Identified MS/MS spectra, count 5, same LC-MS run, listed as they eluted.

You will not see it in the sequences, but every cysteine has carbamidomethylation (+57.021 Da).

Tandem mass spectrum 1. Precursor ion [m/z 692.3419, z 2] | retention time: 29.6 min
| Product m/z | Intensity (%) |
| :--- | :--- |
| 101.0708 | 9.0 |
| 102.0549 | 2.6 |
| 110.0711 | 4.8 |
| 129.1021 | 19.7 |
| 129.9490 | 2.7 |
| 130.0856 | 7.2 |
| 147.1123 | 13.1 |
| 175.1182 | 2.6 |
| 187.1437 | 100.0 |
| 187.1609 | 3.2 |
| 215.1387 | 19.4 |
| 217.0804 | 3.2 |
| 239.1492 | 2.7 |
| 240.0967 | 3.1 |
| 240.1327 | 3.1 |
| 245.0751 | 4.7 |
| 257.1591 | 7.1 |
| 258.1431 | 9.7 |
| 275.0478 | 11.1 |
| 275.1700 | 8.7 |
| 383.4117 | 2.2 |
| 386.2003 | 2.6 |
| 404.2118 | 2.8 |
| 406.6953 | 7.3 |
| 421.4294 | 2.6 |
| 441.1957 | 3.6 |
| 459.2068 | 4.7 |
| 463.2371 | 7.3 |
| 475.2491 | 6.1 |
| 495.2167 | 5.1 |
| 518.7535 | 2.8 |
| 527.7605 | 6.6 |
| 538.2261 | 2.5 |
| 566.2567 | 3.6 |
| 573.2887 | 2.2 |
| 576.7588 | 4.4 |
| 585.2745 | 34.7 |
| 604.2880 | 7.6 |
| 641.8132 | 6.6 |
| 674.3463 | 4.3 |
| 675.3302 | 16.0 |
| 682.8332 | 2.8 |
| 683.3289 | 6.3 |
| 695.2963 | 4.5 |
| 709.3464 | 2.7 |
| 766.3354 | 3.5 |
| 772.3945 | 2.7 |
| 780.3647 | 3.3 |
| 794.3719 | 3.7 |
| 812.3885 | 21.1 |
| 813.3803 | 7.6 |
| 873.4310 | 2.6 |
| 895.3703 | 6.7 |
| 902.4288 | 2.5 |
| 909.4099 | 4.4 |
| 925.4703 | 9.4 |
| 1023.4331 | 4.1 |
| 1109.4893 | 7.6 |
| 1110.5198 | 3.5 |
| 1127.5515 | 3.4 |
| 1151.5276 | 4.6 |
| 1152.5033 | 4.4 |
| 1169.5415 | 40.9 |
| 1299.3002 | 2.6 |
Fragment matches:
- 101.0708: Imm-Q
- 102.0549: Imm-E
- 110.0711: Imm-H
- 129.1021: y1-H2O
- 130.0856: y1-NH3
- 147.1123: y1
- 187.1437: a2
- 215.1387: b2
- 217.0804: internal N[+0.9840]E-CO
- 245.0751: internal N[+0.9840]E
- 257.1591: y2-H2O
- 258.1431: y2-NH3
- 275.1700: y2
- 386.2003: y3-H2O
- 404.2118: y3
- 406.6953: y7^2+
- 441.1957: b4-H2O
- 459.2068: b4
- 463.2371: y8^2+
- 475.2491: y4
- 495.2167: internal N[+0.9840]EIH
- 518.7535: y9-H2O^2+
- 527.7605: y9^2+
- 576.7588: y10-NH3^2+
- 585.2745: y10^2+
- 604.2880: y5
- 641.8132: y11^2+
- 675.3302: y6
- 683.3289: prec-H2O^2+
- 709.3464: b6
- 794.3719: y7-H2O
- 812.3885: y7
- 925.4703: y8
- 1109.4893: b10
- 1151.5276: y10-H2O
- 1152.5033: y10-NH3
- 1169.5415: y10
Proposed peptides:
1) TIN[+0.9840]EIHAEAEQK, very strong, 98%
PTMs: deamidation on N3
Monoisotopic mass: 1382.6678 Da
Intensity explained: 81%
Bonds covered: 11 of 11
Organism: Marchantia polymorpha

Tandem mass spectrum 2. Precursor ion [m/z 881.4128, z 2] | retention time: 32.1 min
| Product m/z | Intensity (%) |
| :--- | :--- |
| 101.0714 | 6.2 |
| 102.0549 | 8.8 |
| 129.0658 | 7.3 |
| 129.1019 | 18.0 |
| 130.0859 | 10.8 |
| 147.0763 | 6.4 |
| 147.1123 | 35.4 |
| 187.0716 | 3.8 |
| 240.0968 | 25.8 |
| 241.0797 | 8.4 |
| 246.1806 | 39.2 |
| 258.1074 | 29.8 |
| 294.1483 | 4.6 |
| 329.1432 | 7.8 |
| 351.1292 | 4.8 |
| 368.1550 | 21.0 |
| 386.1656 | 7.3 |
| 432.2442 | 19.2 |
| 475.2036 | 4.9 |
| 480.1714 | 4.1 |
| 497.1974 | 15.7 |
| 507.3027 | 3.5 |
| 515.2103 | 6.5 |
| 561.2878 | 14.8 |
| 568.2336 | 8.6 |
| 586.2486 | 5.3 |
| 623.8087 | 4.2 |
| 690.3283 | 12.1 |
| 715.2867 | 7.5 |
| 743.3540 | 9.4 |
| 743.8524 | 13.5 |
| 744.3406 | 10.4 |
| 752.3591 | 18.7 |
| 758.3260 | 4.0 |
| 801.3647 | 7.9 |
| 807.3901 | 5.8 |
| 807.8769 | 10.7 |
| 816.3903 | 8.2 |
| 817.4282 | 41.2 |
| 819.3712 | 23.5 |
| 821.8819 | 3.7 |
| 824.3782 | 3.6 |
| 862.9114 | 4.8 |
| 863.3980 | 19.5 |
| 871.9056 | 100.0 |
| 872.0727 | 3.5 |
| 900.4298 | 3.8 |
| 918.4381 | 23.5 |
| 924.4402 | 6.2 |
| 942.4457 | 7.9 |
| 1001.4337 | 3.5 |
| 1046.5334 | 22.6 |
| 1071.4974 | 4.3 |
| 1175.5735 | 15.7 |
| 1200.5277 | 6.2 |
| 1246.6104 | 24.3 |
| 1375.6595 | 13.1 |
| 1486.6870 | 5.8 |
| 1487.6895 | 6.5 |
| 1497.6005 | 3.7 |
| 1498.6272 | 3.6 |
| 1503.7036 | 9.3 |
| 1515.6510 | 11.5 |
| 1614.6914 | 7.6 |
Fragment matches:
- 101.0714: Imm-Q
- 102.0549: a1
- 129.1019: y1-H2O
- 130.0859: y1-NH3
- 147.1123: y1
- 187.0716: internal EG
- 240.0968: b2-H2O
- 241.0797: b2-NH3
- 246.1806: y2
- 258.1074: b2
- 329.1432: internal QEA
- 368.1550: b3-H2O
- 386.1656: b3
- 432.2442: y4
- 497.1974: b4-H2O
- 515.2103: b4
- 561.2878: y5
- 568.2336: b5-H2O
- 586.2486: b5
- 623.8087: y11^2+
- 690.3283: y6
- 715.2867: b6
- 743.3540: y13-H2O^2+
- 743.8524: y13-NH3^2+
- 752.3591: y13^2+
- 758.3260: b13^2+
- 801.3647: y7-H2O
- 807.3901: y14-H2O^2+
- 807.8769: y14-NH3^2+
- 816.3903: y14^2+
- 819.3712: y7
- 871.9056: prec-H2O^2+
- 900.4298: y8-H2O
- 918.4381: y8
- 924.4402: b8-H2O
- 942.4457: b8
- 1046.5334: y9
- 1071.4974: b9
- 1175.5735: y10
- 1200.5277: b10
- 1246.6104: y11
- 1375.6595: y12
- 1486.6870: y13-NH3
- 1487.6895: y13-NH3 13C
- 1498.6272: b13-NH3
- 1503.7036: y13
- 1515.6510: b13
Proposed peptides:
1) EQQEAEKVEEEGEVK isolated at M+1, very strong, 99%
PTMs: none
Monoisotopic mass: 1759.8112 Da
Intensity explained: 83%
Bonds covered: 13 of 14

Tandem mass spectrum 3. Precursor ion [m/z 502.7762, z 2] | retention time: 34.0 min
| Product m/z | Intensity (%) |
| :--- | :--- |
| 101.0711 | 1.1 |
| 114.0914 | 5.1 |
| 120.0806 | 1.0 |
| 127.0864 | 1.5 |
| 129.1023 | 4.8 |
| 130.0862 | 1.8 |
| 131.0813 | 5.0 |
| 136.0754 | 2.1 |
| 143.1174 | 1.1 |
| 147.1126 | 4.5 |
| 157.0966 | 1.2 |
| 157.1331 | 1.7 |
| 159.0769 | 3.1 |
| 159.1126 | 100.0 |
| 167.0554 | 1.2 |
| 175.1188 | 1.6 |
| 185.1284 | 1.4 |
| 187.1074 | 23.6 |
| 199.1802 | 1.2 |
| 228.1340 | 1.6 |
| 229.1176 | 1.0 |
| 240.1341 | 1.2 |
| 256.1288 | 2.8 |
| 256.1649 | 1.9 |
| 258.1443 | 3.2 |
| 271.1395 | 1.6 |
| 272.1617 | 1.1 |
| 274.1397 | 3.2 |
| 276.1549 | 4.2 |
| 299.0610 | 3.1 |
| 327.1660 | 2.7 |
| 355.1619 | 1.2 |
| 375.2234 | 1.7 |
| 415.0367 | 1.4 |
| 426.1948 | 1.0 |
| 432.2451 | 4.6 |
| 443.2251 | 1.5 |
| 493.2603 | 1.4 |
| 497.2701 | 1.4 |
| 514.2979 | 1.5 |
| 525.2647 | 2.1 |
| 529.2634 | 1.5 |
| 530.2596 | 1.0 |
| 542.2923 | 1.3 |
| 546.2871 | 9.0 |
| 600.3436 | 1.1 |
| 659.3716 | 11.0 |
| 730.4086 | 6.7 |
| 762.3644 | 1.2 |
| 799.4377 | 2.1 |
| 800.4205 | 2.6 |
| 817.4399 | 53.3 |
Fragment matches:
- 129.1023: y1-H2O
- 130.0862: y1-NH3
- 131.0813: internal SA-CO
- 147.1126: y1
- 157.0966: internal GV
- 157.1331: internal AL-CO
- 159.0769: internal SA
- 159.1126: a2
- 185.1284: internal AL
- 187.1074: b2
- 228.1340: internal LN
- 229.1176: internal VE
- 256.1288: b3-H2O
- 258.1443: y2-H2O
- 271.1395: internal NGV
- 272.1617: internal SAL
- 274.1397: b3
- 276.1549: y2
- 327.1660: b4-H2O
- 375.2234: y3
- 432.2451: y4
- 529.2634: y5-NH3
- 546.2871: y5
- 659.3716: y6
- 730.4086: y7
- 799.4377: y8-H2O
- 800.4205: y8-NH3
- 817.4399: y8
Proposed peptides:
1) SVSALNGVEK isolated at M+1, very strong, 99%
PTMs: none
Monoisotopic mass: 1002.5346 Da
Intensity explained: 87%
Bonds covered: 8 of 9

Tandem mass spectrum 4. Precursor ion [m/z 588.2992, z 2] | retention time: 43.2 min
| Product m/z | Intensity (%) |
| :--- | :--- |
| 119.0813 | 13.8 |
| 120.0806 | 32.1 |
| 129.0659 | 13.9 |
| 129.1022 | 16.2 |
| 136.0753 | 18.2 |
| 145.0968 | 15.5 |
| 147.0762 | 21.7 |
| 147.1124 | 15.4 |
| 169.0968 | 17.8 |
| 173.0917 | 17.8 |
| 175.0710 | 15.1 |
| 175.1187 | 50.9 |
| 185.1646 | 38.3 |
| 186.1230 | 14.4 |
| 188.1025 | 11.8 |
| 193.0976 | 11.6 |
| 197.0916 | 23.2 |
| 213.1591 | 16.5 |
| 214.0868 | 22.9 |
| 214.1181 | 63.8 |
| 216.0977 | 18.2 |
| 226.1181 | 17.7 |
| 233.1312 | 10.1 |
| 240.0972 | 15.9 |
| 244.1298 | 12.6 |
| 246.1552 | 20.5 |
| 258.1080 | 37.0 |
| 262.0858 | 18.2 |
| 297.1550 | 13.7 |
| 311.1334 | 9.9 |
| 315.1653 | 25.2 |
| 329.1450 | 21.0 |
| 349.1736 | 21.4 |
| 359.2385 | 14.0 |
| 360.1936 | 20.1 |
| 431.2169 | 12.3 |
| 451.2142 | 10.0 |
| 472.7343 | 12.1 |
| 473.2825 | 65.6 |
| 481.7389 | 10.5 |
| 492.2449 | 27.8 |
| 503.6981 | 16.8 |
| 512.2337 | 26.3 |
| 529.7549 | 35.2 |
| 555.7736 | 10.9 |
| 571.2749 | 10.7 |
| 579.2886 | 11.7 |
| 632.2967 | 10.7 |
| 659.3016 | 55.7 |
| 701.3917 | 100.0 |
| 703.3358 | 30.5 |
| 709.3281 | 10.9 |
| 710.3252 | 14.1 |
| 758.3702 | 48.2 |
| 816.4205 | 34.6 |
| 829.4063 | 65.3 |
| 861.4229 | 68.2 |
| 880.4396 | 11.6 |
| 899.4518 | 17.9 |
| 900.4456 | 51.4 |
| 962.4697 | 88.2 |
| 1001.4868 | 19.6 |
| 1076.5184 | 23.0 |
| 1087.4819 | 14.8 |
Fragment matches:
- 175.1187: y1
- 186.1230: a2
- 188.1025: internal NT-CO
- 197.0916: b2-NH3
- 214.1181: b2
- 216.0977: internal NT
- 246.1552: y2
- 262.0858: internal TC
- 297.1550: b3-H2O
- 315.1653: b3
- 359.2385: y3
- 431.2169: y7^2+
- 472.7343: y8-H2O^2+
- 473.2825: y4
- 481.7389: y8^2+
- 529.7549: y9-H2O^2+
- 579.2886: prec-H2O^2+
- 701.3917: y6
- 861.4229: y7
- 962.4697: y8
- 1076.5184: y9
Proposed peptides:
1) VNTCLN[+0.9840]NLAR, strong, 85%
PTMs: deamidation on N6
Monoisotopic mass: 1174.5765 Da
Intensity explained: 43%
Bonds covered: 8 of 9
Organism: Marchantia polymorpha

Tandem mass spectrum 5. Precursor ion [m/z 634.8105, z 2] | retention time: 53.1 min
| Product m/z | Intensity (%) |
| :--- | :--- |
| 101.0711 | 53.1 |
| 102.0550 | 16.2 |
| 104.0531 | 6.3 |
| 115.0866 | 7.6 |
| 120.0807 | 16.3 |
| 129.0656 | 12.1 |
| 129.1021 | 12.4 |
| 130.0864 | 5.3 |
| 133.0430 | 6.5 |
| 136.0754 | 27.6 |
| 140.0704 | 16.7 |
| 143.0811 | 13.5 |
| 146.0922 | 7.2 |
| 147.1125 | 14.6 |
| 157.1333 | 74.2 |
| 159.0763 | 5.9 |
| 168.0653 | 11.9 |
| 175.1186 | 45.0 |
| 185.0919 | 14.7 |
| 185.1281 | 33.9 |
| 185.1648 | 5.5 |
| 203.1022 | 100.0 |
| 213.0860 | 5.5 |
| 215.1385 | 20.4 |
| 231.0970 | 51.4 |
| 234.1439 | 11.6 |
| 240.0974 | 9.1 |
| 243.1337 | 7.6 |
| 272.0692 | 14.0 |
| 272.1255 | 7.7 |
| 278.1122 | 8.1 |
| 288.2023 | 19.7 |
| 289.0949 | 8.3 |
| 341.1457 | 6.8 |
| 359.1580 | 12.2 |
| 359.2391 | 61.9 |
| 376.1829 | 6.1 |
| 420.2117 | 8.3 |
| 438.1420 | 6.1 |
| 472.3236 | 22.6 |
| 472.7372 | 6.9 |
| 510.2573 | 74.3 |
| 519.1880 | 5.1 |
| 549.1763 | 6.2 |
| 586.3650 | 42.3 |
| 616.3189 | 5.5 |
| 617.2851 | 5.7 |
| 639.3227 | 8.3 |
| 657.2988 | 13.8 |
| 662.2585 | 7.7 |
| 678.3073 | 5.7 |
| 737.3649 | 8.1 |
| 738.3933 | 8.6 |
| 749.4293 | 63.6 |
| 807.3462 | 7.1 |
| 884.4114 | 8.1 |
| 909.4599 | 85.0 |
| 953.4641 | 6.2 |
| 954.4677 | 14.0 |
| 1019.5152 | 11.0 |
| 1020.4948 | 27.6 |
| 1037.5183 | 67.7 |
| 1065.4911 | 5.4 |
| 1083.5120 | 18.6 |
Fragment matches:
- 101.0711: Imm-Q
- 102.0550: Imm-E
- 133.0430: Imm-C(cam)
- 136.0754: Imm-Y
- 157.1333: internal IA-CO
- 175.1186: y1
- 185.1281: internal IA
- 203.1022: a2
- 213.0860: b2-H2O
- 231.0970: b2
- 278.1122: internal YN
- 288.2023: y2
- 289.0949: internal QC
- 341.1457: b3-H2O
- 359.1580: b3
- 359.2391: y3
- 438.1420: internal CYN
- 472.3236: y4
- 519.1880: b4
- 586.3650: y5
- 749.4293: y6
- 909.4599: y7
- 1020.4948: y8-NH3
- 1037.5183: y8
Proposed peptides:
1) TEQCYNIALR isolated at M+1, very strong, 99%
PTMs: only the fixed ones
Monoisotopic mass: 1266.6027 Da
Intensity explained: 65%
Bonds covered: 8 of 9
Organism: Marchantia polymorpha

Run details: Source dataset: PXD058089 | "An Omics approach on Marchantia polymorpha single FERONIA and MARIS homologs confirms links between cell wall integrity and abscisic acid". Derived from Marchantia polymorpha. Experimental condition: run type: fraction series; material: thallus with rhizoids; pooled conditions: Tak-1, Tak-2, Mpfer-1, Mpmri-1; extract: strong cation exchange fractionation; fraction: SCX fraction 5. Proteins were cut into peptides with trypsin. Note that the data were acquired on Q Exactive Plus with HCD fragmentation.